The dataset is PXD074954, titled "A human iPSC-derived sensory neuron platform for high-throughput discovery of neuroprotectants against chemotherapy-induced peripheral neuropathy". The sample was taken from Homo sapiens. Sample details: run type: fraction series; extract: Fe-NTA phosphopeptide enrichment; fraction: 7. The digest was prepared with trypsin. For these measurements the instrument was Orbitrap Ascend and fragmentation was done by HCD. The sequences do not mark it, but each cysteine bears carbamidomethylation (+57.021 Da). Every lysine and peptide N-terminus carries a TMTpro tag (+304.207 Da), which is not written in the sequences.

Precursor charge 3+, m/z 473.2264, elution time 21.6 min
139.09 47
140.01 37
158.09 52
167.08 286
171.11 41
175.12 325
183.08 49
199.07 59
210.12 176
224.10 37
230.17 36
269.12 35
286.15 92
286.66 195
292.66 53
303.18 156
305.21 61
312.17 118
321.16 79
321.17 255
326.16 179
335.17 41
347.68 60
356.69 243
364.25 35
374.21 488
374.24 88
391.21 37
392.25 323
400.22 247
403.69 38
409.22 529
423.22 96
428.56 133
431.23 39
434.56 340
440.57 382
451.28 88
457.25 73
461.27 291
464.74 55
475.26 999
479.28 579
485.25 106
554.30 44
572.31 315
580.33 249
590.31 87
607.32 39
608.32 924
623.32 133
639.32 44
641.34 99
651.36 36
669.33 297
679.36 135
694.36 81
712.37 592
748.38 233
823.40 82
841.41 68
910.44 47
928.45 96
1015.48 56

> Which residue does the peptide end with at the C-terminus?
R, that is, arginine.

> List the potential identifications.
SSEAS(+79.97)PTAQR
Match confidence: confident

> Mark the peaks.
175.12 y1; 303.18 y2; 374.21 y3; 475.26 y4; 572.31 y5; 286.66 y5 2+; 392.25 b1; 479.28 b2; 608.32 b3; 679.36 b4; 158.09 y1-NH3; 286.15 y2-NH3; 457.25 y4-H2O; 554.30 y5-H2O; 641.34 y6-H3PO4; 321.17 y6-H3PO4 2+; 712.37 y7-H3PO4; 356.69 y7-H3PO4 2+; 841.41 y8-H3PO4; 928.45 y9-H3PO4; 461.27 b2-H2O; 590.31 b3-H2O; 748.38 b5-H3PO4; 364.25 a1; 451.28 a2; 580.33 a3; 651.36 a4; 440.57 parent-H3PO4 3+; 305.21 intact tag

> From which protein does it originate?
BRCA1-associated protein (BRAP, Q7Z569), residues 93 to 102.

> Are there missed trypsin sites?
Zero.

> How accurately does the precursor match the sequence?
Calculated m/z 473.2263 implies an error of +0.2 ppm.